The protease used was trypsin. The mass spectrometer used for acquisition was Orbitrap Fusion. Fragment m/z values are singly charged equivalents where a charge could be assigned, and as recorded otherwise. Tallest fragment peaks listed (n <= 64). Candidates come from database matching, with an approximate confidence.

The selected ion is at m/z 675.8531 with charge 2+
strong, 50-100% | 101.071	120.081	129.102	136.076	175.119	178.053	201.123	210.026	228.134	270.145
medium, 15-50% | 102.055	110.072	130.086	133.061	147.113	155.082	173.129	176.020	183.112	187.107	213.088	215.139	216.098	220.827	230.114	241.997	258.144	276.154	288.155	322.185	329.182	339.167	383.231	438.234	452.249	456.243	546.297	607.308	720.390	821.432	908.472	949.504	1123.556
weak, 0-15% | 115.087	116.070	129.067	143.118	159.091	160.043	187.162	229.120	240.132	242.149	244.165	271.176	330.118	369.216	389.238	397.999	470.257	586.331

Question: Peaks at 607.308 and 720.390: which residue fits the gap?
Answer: Observed difference: 113.082. Matching residue: leucine or isoleucine (L/I). Residue mass: 113.084.

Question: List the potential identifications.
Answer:
* AGVTNSTISMIEK (confidence 99%)

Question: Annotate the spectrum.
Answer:
ion	m/z
a2	101.071
imm. E	102.055
b2	129.067
y1-H2O	129.102
y1-NH3	130.086
y1	147.113
b3	228.134
y2-H2O	258.144
y2	276.154
b4	329.182
y3	389.238
y5	607.308
y6	720.390
y7	821.432
y8	908.472
y10	1123.556

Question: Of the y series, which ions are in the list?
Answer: y1, y2, y3, y5, y6, y7, y8 and y10.

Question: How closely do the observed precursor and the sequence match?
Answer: The m/z calculates to 675.8503, so the error is +4.1 ppm.